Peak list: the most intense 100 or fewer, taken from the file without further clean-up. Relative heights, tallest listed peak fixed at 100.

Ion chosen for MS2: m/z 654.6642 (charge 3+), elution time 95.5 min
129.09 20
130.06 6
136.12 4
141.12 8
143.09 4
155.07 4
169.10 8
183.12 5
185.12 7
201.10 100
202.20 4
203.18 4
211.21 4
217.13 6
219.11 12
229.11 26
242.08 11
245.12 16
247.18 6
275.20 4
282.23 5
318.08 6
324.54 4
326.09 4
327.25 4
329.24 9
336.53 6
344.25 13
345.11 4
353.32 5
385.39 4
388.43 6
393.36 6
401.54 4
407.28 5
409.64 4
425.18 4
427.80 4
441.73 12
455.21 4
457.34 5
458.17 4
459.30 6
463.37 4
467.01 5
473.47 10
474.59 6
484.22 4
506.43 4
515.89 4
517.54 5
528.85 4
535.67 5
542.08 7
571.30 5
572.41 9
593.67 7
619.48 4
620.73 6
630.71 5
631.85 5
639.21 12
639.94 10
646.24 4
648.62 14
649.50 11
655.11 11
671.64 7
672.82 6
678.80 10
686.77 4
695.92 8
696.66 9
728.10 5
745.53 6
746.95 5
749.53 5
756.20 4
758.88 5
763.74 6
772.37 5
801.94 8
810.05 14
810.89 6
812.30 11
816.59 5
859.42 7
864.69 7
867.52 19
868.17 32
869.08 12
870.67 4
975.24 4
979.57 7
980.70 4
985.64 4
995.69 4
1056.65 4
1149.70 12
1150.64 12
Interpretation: DLDEVLKGLDSEMELQK, 0.99
PTMs: none; Formula: C83H140N20O32S; Calculated monoisotopic mass: 1960.9663 Da; Share of listed intensity explained: 33%; Bonds covered: 13 of 16; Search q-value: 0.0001; Observed mass: 1960.971 Da; Residues the ladder does not order: D1-L2, S11-E12, Q16-K17
What each peak is: 201.10 a2, 229.11 b2, 275.20 y2, 344.25 b3, 388.43 y3, 473.47 b4, 517.54 y4, 572.41 b5, 639.21 y11++, 648.62 y5, 810.05 y14++, 864.69 y7, 867.52 y15++, 870.67 b8, 979.57 y8, 980.70 y8 isotope, 1149.70 y10

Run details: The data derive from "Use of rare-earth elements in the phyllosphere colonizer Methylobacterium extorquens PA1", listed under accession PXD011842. The analysed material came from Methylorubrum extorquens PA1. Sample conditions: strain: PA1; material: bacterial cells. Cleavage enzyme: trypsin. The instrument in this experiment was Orbitrap Fusion; ions were fragmented by HCD. Expect fragment mass errors of up to 0.5 m/z.